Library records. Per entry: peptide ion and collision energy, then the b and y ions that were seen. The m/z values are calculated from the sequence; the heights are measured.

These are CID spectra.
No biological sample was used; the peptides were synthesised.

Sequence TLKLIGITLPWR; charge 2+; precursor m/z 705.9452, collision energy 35
215.139 8 b2
343.234 51 b3
361.198 12 y2
370.257 3 b7^2
393.237 3 y6^2
456.318 324 b4
458.251 277 y3
477.323 4 b9^2
478.290 9 y8^2
569.402 385 b5
571.335 209 y4
598.879 602 y10^2
618.889 12 b11^2
626.424 124 b6
655.421 33 y11^2
672.383 357 y5
739.508 189 b7
785.467 159 y6
840.555 102 b8
842.488 999 y7
953.639 147 b9
955.572 636 y8
1050.692 11 b10
1068.656 352 y9
1196.751 36 y10
1236.771 17 b11
1309.835 1 y11

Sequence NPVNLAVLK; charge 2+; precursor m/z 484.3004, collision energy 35
147.113 42 y1
212.103 127 b2
215.655 1 y4^2
260.197 125 y2
272.197 1 y5^2
311.171 195 b3
329.218 2 y6^2
359.265 133 y3
378.753 119 y7^2
425.214 43 b4
427.279 999 y8^2
430.302 205 y4
538.298 39 b5
543.386 146 y5
609.336 50 b6
657.429 607 y6
708.404 57 b7
756.498 322 y7
821.488 57 b8
853.551 20 y8

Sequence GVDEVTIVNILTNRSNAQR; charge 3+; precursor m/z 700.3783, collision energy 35
244.632 3 y4^2
272.124 35 b3
288.148 2 y5^2
303.178 3 y2
366.199 10 y6^2
374.215 8 y3
401.167 59 b4
423.220 36 y7^2
488.258 13 y4
500.235 117 b5
575.290 31 y5
601.283 58 b6
643.850 151 y11^2
693.384 34 y12^2
714.367 75 b7
731.391 2 y6
749.926 155 y13^2
762.923 41 b14^2
800.450 999 y14^2
806.439 8 b15^2
813.435 49 b8
845.434 3 y7
849.984 471 y15^2
863.460 6 b16^2
898.979 6 b17^2
914.505 215 y16^2
927.478 8 b9
946.481 2 y8
963.008 70 b18^2
972.019 834 y17^2
1021.553 1 y18^2
1040.562 14 b10
1059.565 1 y9
1153.646 58 b11
1172.649 1 y10
1254.694 6 b12
1286.692 1 y11
1368.737 1 b13
1385.761 1 y12
1498.845 1 y13